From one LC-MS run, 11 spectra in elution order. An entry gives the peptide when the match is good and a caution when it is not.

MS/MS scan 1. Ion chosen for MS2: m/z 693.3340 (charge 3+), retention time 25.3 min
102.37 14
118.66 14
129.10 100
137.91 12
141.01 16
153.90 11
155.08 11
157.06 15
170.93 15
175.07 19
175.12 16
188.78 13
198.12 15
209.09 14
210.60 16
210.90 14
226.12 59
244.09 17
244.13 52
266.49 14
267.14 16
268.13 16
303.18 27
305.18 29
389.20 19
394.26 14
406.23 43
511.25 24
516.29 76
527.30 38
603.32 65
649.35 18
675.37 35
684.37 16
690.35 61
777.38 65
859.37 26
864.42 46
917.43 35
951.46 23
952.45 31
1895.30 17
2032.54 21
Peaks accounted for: 157.06 = internal-SS-H2O, 175.07 = internal-SS, 175.12 = y1, 226.12 = b2-H2O, 244.13 = b2, 303.18 = y3, 389.20 = y9 2+, 511.25 = b10-H2O 2+, 516.29 = y6, 603.32 = y7, 690.35 = y8, 777.38 = y9, 864.42 = y10, 917.43 = y20 2+, 951.46 = y11
Interpretation: DKPPQTPSTSSSSSSSGGVGAR at M+1
Confidence: fairly high
Mods: none; Precursor neutral mass: 2076.980 Da (M+1 peak)

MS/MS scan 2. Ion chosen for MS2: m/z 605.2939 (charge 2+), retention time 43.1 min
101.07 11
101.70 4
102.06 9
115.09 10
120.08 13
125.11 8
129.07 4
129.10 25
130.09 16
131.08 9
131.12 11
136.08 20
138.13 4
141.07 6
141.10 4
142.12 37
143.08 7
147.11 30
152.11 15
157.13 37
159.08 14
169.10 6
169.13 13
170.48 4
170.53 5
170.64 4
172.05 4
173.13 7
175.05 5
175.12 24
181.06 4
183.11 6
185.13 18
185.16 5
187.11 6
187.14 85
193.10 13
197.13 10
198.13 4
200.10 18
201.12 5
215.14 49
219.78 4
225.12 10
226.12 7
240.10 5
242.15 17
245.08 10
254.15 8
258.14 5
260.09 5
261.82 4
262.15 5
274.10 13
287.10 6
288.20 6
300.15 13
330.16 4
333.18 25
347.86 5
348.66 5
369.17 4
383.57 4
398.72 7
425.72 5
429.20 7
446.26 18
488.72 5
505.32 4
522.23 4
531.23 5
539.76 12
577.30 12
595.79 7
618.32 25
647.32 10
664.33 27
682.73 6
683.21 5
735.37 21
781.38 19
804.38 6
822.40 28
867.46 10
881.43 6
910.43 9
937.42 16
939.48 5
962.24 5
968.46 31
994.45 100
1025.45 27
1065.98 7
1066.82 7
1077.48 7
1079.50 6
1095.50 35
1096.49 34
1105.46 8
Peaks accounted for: 102.06 = imm(E), 129.10 = y1-H2O, 130.09 = y1-NH3, 131.08 = internal-TG-CO, 141.07 = internal-TG-H2O, 147.11 = y1, 159.08 = internal-TG, 187.14 = a2, 197.13 = b2-H2O, 215.14 = b2, 254.15 = b3-H2O, 258.14 = y2-H2O, 260.09 = internal-GDS, 274.10 = internal-TGD, 300.15 = internal-LGE, 333.18 = y3, 369.17 = b4-H2O, 446.26 = y4, 488.72 = y10-H2O 2+, 577.30 = y5, 595.79 = precursor-H2O 2+, 664.33 = y6, 735.37 = y7, 804.38 = y8-H2O, 822.40 = y8, 937.42 = y9, 994.45 = y10, 1077.48 = y11-H2O, 1095.50 = y11
Interpretation: LTGDSASMLGEK at M+1
Confidence: high
Mods: none; Precursor neutral mass: 1208.573 Da (M+1 peak)

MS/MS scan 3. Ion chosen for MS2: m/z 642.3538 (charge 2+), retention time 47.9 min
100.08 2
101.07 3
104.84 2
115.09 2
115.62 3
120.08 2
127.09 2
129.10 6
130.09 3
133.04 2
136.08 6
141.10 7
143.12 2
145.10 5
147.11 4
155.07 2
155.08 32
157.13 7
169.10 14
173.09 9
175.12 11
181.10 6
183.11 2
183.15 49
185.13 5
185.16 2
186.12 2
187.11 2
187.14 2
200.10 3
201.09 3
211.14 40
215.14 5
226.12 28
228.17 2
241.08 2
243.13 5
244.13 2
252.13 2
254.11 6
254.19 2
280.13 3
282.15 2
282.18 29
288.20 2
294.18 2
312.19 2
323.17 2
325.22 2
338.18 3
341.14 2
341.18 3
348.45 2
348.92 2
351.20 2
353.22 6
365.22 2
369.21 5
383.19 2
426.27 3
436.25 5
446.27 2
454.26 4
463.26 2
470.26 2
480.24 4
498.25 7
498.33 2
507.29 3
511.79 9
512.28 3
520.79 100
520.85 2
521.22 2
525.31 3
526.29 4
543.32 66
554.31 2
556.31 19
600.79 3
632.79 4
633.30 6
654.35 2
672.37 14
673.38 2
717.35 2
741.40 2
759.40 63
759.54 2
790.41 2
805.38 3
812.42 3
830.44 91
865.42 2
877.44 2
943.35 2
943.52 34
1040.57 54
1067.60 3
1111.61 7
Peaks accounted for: 141.10 = internal-AP-CO, 145.10 = a2, 155.08 = b2-H2O, 157.13 = internal-LA-CO, 169.10 = internal-AP, 173.09 = b2, 175.12 = y1, 183.15 = internal-PL-CO, 185.13 = internal-LA, 187.14 = internal-TI-CO, 211.14 = internal-PL, 215.14 = internal-TI, 226.12 = b3-H2O, 244.13 = b3, 282.18 = internal-APL, 288.20 = y2, 323.17 = b4-H2O, 341.18 = b4, 353.22 = internal-APLA, 369.21 = internal-PLAS, 426.27 = a5, 436.25 = b5-H2O, 446.27 = y4, 454.26 = b5, 463.26 = y9-H2O 2+, 498.25 = internal-PLASE, 507.29 = b6-H2O, 511.79 = y10-H2O 2+, 520.79 = y10 2+, 525.31 = b6, 543.32 = y5, 556.31 = y11 2+, 654.35 = y6-H2O, 672.37 = y6, 759.40 = y7, 812.42 = y8-H2O, 830.44 = y8, 877.44 = b10-H2O, 943.52 = y9, 1040.57 = y10, 1111.61 = y11
Interpretation: ATAPLASEPGTIR
Confidence: high
Mods: none; Error: +3.8 ppm; Precursor neutral mass: 1282.693 Da; Peptide ends: one end was not made by the enzyme

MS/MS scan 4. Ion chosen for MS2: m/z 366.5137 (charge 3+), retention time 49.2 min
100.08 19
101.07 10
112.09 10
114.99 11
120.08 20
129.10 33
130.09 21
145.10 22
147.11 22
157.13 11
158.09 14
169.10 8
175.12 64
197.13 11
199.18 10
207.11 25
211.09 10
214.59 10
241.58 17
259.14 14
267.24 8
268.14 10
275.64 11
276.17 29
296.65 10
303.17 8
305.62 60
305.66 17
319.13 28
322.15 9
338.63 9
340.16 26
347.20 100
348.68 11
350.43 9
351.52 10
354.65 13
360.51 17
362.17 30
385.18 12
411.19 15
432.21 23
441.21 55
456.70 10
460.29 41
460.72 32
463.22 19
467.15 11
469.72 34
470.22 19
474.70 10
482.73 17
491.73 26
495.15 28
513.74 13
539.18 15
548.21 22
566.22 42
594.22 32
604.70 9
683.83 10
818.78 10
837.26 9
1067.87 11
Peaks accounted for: 112.09 = imm(R-NH3), 145.10 = a2, 158.09 = y1-NH3, 175.12 = y1, 259.14 = y2-NH3, 276.17 = y2, 347.20 = y3, 360.51 = precursor-H2O 3+, 385.18 = y7 2+, 460.29 = y4, 463.22 = y9 2+, 513.74 = y10 2+, 539.18 = b6
Interpretation: ATGVDGVLATR with a calcium ion in place of two protons (+37.947 Da) (unlocalised)
Confidence: fairly high
Precursor neutral mass: 1096.519 Da

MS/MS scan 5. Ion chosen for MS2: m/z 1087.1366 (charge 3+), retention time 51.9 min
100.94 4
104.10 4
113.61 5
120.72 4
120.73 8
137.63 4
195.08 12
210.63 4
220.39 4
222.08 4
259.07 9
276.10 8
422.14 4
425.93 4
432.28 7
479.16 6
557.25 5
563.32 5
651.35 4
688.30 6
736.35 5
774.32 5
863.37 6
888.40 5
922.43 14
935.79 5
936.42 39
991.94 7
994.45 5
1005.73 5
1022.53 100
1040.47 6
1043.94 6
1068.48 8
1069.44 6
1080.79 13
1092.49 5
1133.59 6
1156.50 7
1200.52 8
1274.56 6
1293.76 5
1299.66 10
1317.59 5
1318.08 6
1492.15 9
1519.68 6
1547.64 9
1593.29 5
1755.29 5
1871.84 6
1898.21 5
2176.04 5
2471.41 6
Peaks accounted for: 259.07 = b2-NH3, 276.10 = b2, 422.14 = b3-NH3, 479.16 = b4-NH3, 688.30 = y13 2+, 736.35 = y7, 774.32 = y15 2+, 922.43 = y9, 936.42 = y19 2+, 991.94 = y20-NH3 2+, 1080.79 = precursor-H2O 3+, 1092.49 = y22-NH3 2+, 1156.50 = y23-NH3 2+, 1200.52 = y24 2+, 1317.59 = y26 2+, 1492.15 = y29 2+, 1547.64 = y15, 1871.84 = y19
Interpretation: QM[+15.9949]YGESFAQNSQPGGLGDHSQTGETNSTADK at M+1
Confidence: fairly high
Mods: oxidation on M2; Precursor neutral mass: 3258.388 Da (M+1 peak)

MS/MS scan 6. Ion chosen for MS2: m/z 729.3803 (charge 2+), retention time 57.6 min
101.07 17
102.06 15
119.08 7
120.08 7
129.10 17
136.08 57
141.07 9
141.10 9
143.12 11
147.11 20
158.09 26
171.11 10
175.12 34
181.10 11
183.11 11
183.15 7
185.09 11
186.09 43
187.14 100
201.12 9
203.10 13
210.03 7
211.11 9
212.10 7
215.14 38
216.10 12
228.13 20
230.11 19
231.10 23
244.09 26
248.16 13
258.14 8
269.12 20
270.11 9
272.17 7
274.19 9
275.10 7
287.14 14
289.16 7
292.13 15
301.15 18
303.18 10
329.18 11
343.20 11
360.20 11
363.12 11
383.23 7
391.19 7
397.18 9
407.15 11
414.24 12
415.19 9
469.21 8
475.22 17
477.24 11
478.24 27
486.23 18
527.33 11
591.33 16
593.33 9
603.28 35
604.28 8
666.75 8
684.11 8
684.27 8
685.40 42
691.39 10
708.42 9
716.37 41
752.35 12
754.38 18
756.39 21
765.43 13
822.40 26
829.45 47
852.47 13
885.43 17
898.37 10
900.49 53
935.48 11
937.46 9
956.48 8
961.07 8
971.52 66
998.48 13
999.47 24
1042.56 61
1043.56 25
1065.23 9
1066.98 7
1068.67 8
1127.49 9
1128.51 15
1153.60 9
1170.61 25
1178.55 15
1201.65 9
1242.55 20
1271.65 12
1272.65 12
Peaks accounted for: 101.07 = imm(Q), 158.09 = a2, 175.12 = y1, 186.09 = b2, 269.12 = b3-H2O, 270.11 = b3-NH3, 287.14 = b3, 289.16 = y2, 301.15 = internal-ATQ, 360.20 = y3, 397.18 = b4-H2O, 415.19 = b4, 469.21 = b5-NH3, 475.22 = y4, 486.23 = b5, 603.28 = y5, 716.37 = y6, 829.45 = y7, 900.49 = y8, 971.52 = y9, 1042.56 = y10, 1153.60 = y11-NH3, 1170.61 = y11, 1271.65 = y12, 1272.65 = y12 M+1
Interpretation: NATQAAALIQDANR at M+1
Confidence: high
Mods: none; Precursor neutral mass: 1456.746 Da (M+1 peak)

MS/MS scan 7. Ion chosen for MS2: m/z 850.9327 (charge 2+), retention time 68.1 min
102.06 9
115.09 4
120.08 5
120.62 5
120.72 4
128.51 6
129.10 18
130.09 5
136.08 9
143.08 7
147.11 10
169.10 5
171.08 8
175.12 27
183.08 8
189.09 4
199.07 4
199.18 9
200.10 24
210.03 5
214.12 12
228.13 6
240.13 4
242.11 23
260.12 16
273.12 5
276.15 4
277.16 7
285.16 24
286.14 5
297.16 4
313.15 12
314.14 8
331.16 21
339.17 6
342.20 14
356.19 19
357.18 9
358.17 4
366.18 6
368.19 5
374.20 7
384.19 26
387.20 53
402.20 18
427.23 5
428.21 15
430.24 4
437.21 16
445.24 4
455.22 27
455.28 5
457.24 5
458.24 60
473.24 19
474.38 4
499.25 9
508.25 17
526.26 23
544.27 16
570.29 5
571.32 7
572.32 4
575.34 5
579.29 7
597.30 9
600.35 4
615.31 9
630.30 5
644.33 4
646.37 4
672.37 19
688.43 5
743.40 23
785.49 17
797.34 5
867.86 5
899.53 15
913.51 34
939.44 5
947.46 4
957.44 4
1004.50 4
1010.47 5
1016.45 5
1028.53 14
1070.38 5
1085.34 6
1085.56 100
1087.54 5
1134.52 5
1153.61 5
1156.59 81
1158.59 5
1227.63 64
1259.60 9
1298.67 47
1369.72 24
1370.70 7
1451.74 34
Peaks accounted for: 115.09 = internal-AA-CO, 143.08 = internal-AA, 169.10 = internal-AP, 171.08 = b2-H2O, 175.12 = y1, 189.09 = b2, 200.10 = internal-AAG, 214.12 = internal-AAA, 242.11 = b3-H2O, 260.12 = b3, 273.12 = y2-NH3, 285.16 = internal-AAAA, 286.14 = internal-DGL, 313.15 = b4-H2O, 331.16 = b4, 357.18 = internal-DGLA, 374.20 = a5, 384.19 = b5-H2O, 387.20 = y3, 402.20 = b5, 445.24 = a6, 455.22 = b6-H2O, 458.24 = y4, 473.24 = b6, 526.26 = b7-H2O, 544.27 = b7, 570.29 = y12-NH3 2+, 571.32 = y5, 597.30 = b8-H2O, 615.31 = b8, 672.37 = y6, 743.40 = y7, 913.51 = y9, 939.44 = b12-H2O, 1028.53 = y10, 1085.56 = y11, 1156.59 = y12, 1227.63 = y13, 1298.67 = y14, 1369.72 = y15
Interpretation: STAAAAAAGDGLATIAPDR at M+1
Confidence: high
Mods: none; Precursor neutral mass: 1699.851 Da (M+1 peak)

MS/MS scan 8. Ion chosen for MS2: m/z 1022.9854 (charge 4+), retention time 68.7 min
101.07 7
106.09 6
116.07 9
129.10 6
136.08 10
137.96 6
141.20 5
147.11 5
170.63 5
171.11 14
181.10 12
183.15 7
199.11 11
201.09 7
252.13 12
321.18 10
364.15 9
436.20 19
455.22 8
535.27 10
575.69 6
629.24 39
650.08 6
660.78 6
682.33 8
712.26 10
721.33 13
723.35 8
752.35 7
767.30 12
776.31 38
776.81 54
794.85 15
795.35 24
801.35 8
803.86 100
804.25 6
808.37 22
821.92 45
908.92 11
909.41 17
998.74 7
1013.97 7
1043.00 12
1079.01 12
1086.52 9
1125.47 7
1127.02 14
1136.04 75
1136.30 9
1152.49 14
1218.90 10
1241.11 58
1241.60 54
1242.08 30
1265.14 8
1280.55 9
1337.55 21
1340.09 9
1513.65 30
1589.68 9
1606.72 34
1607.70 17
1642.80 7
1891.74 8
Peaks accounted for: 101.07 = imm(Q), 129.10 = y1-H2O, 147.11 = y1, 171.11 = internal-PT-CO, 181.10 = internal-PT-H2O, 199.11 = internal-PT, 201.09 = b2, 321.18 = y3, 436.20 = y4, 455.22 = y9 2+, 535.27 = y5, 629.24 = internal-PESEAD, 660.78 = y13-NH3 2+, 721.33 = y7, 794.85 = y16-H2O 2+, 795.35 = y16-NH3 2+, 803.86 = y16 2+, 808.37 = y8, 821.92 = b15 2+, 908.92 = y18 2+, 909.41 = y9, 1043.00 = b19 2+, 1086.52 = b10, 1127.02 = b21-H2O 2+, 1136.04 = b21 2+, 1152.49 = y11, 1241.11 = b23 2+, 1280.55 = y12, 1589.68 = y16-NH3, 1606.72 = y16
Interpretation: AEEEKVSDVVSQNKVPESEADPLPTAGQENTSGEVDSSK at M+2
Confidence: fairly high
Mods: none; Precursor neutral mass: 4087.912 Da (M+2 peak)

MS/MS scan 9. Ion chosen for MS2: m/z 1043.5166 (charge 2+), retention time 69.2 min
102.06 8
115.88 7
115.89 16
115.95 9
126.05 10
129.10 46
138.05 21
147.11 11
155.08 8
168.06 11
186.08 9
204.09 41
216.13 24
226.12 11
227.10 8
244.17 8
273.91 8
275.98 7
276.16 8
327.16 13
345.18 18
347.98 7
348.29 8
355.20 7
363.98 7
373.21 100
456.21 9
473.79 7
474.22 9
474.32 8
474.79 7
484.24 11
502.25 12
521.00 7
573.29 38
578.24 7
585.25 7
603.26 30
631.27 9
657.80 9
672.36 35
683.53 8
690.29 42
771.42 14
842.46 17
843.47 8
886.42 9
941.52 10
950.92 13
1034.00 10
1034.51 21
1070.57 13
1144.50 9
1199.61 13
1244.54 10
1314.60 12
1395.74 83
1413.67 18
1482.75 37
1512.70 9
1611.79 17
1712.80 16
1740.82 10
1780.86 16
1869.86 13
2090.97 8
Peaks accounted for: 102.06 = imm(E), 129.10 = y1-H2O, 147.11 = y1, 216.13 = b2, 227.10 = internal-EP, 276.16 = y2, 327.16 = b3-H2O, 345.18 = b3, 355.20 = y3-H2O, 373.21 = y3, 456.21 = b4-H2O, 474.22 = b4, 484.24 = y4-H2O, 502.25 = y4, 573.29 = y5, 585.25 = b5-H2O, 603.26 = b5, 657.80 = b12 2+, 672.36 = y6, 690.29 = b6, 771.42 = y7, 842.46 = y8, 886.42 = b8, 941.52 = y9, 1034.00 = precursor-H2O 2+, 1034.51 = precursor-NH3 2+, 1070.57 = y10, 1144.50 = b10, 1199.61 = y11, 1314.60 = b12, 1395.74 = y13, 1413.67 = b13, 1482.75 = y14, 1611.79 = y15, 1712.80 = b16, 1869.86 = y17
Interpretation: SKEEESPVEEVAVVAEPEK at M+1
Confidence: high
Mods: none; Precursor neutral mass: 2085.019 Da (M+1 peak)

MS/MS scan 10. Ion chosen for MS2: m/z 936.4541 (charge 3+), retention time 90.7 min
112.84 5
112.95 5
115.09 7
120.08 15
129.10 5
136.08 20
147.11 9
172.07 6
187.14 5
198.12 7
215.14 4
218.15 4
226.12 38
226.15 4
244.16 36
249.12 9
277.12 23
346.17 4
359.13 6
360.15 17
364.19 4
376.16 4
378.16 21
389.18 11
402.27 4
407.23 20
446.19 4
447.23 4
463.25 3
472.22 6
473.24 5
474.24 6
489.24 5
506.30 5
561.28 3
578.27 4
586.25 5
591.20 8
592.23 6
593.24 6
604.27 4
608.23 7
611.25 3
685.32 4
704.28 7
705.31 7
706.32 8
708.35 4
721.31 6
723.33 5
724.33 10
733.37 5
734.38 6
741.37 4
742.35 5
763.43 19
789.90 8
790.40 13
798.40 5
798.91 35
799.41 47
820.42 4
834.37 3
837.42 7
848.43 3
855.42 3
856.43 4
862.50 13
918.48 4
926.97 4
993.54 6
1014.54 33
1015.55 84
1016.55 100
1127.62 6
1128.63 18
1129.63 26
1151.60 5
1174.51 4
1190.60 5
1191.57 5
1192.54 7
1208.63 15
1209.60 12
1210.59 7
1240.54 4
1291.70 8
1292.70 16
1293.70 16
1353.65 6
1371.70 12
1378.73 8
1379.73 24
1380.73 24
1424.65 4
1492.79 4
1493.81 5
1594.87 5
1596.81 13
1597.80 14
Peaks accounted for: 120.08 = imm(F), 129.10 = y1-H2O, 136.08 = imm(Y), 147.11 = y1, 172.07 = b2, 244.16 = y2, 389.18 = internal-PQY, 407.23 = y3, 463.25 = internal-TVVY, 506.30 = y4, 591.20 = b6-NH3, 604.27 = internal-PQYGGT, 608.23 = b6, 704.28 = b7-NH3, 721.31 = b7, 741.37 = y14-H2O 2+, 763.43 = y7, 789.90 = y15-H2O 2+, 790.40 = y15-NH3 2+, 798.91 = y15 2+, 799.41 = y15 2+ M+1, 862.50 = y8, 993.54 = y9, 1151.60 = y11, 1192.54 = b12-H2O, 1208.63 = y12, 1371.70 = y13, 1596.81 = y15, 1597.80 = y15 M+1
Interpretation: GNYDSAIGN[+0.9840]FGIPQYGGTMVGTVVYPK at M+1
Confidence: medium
Other contenders: GNYDSAIGNFGIPQYGGTMVGTVVYPK at M+2 - very low
Precursor neutral mass: 2806.340 Da (M+1 peak)

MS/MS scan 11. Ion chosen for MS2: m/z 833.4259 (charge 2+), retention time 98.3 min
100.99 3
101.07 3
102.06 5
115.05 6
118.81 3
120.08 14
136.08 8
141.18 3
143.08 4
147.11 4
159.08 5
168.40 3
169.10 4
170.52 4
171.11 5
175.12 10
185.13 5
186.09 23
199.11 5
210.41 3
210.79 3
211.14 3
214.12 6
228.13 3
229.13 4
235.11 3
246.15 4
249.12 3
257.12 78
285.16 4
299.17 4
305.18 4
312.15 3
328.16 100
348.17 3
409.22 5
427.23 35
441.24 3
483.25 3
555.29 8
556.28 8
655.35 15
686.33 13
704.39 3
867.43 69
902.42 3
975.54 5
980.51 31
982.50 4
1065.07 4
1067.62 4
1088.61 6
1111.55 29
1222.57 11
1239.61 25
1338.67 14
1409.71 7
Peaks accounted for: 101.07 = imm(Q), 115.05 = b1, 120.08 = imm(F), 136.08 = imm(Y), 143.08 = internal-AA, 171.11 = internal-AV, 175.12 = y1, 186.09 = b2, 211.14 = internal-LP, 214.12 = internal-AAA, 228.13 = internal-VQ, 229.13 = a3, 235.11 = internal-YA, 246.15 = y2, 257.12 = b3, 299.17 = internal-AVQ, 328.16 = b4, 409.22 = y3, 427.23 = b5, 555.29 = b6, 556.28 = y4, 655.35 = y5, 686.33 = b7, 867.43 = y7, 980.51 = y8, 1111.55 = y9, 1222.57 = y10-NH3, 1239.61 = y10, 1338.67 = y11, 1409.71 = y12
Interpretation: [+43.0058]-AAAAVQMLPDVFYAR
Confidence: fairly high
Mods: carbamylation on the N-terminus; Error: +1.7 ppm; Precursor neutral mass: 1664.837 Da

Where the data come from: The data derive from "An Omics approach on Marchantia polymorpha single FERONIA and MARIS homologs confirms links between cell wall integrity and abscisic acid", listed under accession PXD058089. Sample origin: Marchantia polymorpha. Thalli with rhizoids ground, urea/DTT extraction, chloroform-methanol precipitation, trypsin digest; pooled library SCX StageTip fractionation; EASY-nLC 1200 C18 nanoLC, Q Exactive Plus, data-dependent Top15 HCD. Sample conditions: run type: fraction series; material: thallus with rhizoids; pooled conditions: Tak-1, Tak-2, Mpfer-1, Mpmri-1; extract: strong cation exchange fractionation; fraction: SCX fraction 5. Proteolytic enzyme: trypsin. MS instrument: Q Exactive Plus | fragmentation: HCD.